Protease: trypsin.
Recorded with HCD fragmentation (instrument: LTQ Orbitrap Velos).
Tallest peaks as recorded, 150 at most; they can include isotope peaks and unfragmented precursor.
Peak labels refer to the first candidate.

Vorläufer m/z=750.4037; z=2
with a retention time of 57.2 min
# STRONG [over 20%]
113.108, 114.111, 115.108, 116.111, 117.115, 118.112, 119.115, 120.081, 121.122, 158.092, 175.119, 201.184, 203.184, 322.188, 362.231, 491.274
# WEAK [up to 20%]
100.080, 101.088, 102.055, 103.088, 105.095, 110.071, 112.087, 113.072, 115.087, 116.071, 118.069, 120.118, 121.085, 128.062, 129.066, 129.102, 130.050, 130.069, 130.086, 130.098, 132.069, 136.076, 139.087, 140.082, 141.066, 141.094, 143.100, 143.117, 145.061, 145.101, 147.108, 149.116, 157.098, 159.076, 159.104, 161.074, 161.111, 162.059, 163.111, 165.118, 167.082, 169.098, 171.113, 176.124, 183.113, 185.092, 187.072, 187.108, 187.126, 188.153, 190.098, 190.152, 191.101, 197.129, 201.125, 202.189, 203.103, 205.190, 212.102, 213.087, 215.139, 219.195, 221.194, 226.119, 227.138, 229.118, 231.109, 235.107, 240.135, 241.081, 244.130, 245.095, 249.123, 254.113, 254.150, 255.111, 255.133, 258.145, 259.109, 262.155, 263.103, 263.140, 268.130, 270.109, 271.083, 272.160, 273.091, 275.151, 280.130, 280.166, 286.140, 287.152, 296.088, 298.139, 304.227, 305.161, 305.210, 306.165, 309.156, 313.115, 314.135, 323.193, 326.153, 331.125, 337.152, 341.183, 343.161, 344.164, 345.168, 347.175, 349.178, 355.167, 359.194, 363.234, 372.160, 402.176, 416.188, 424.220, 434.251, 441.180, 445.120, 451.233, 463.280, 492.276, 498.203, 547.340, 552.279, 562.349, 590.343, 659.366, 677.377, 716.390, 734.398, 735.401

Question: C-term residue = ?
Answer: The residue is arginine (R).

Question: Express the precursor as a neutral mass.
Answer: Mass (neutral) 1498.793 Da, computed as (m/z − 1.00728) × 2.

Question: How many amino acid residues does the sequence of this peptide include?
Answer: The peptide has 11 residues.

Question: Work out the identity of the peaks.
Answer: 175.119: y1 +R | 322.188: y2 +F | 451.233: y3 +E | 552.279: y4 +T | 362.231: b1 +[+304.2054]-G | 491.274: b2 +E | 590.343: b3 +V | 677.377: b4 +S | 734.398: b5 +G | 158.092: y1-NH3 | 305.161: y2-NH3 | 659.366: b4-H2O | 716.390: b5-H2O | 463.280: a2 | 562.349: a3 | 226.119: internal-VSG-H2O | 240.135: internal-SGL-H2O | 244.130: internal-VSG | 254.150: internal-GLT-H2O | 258.145: internal-SGL | 272.160: internal-GLT | 359.194: internal-SGLT | 102.055: Imm-E | 112.087: Imm-R-NH3 | 305.210: cleaved tag | 113.108: tag reporter | 114.111: tag reporter | 115.108: tag reporter | 116.111: tag reporter | 117.115: tag reporter | 118.112: tag reporter | 119.115: tag reporter | 120.118: tag reporter | 121.122: tag reporter | 176.124: y1 isotope | 306.165: y2-NH3 isotope | 323.193: y2 isotope | 363.234: b1 isotope | 492.276: b2 isotope | 735.401: b5 isotope

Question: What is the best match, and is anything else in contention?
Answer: [+304.2054]-GEVSGLTTEFR - firm

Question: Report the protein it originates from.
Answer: tRNA-t(6)A37 methylthiotransferase (Cdkal1, A6J7N5, Rattus norvegicus), residues 508 to 518.